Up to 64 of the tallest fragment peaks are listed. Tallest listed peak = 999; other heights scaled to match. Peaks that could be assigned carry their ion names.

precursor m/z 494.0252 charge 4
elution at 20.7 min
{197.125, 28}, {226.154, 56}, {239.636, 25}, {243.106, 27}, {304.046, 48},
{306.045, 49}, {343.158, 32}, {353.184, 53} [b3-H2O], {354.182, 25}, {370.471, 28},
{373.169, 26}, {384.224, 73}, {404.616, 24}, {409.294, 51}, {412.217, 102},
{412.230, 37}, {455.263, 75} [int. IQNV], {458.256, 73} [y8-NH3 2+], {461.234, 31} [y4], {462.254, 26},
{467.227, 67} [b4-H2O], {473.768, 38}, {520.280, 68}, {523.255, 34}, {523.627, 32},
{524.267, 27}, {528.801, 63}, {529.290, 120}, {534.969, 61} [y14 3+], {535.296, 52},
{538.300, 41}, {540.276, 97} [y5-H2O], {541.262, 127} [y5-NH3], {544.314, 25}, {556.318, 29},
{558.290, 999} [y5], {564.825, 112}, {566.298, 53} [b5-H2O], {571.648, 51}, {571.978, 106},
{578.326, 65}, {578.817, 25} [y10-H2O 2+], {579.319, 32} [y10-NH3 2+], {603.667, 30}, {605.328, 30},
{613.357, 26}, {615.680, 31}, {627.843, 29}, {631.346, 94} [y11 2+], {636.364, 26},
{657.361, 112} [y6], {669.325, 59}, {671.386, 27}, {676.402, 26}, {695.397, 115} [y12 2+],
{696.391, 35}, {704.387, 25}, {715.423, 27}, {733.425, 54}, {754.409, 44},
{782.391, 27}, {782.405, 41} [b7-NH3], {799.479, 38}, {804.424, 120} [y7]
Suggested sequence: EIQNVKSELKFVPKGEQ
Assignment confidence: very likely
Formula: C88H145N23O28
Theoretical neutral mass: 1972.0629 Da
Precursor mass error: +4.4 ppm
Share of listed intensity explained: 51%
Backbone bonds with an ion: 7 of 16
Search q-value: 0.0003
Protein match: Small muscular protein (Smpx, Q9DC77)
Order taken from the database: E1-Q3, N4-V5, S7-K10, K14-Q17

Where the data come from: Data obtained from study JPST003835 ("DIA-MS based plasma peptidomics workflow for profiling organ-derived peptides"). Sample origin: Mus musculus. Conditions of this sample: material: muscle; extract: endogenous peptide extract. No protease step here; the peptides were measured undigested. The measurements were made on timsTOF HT.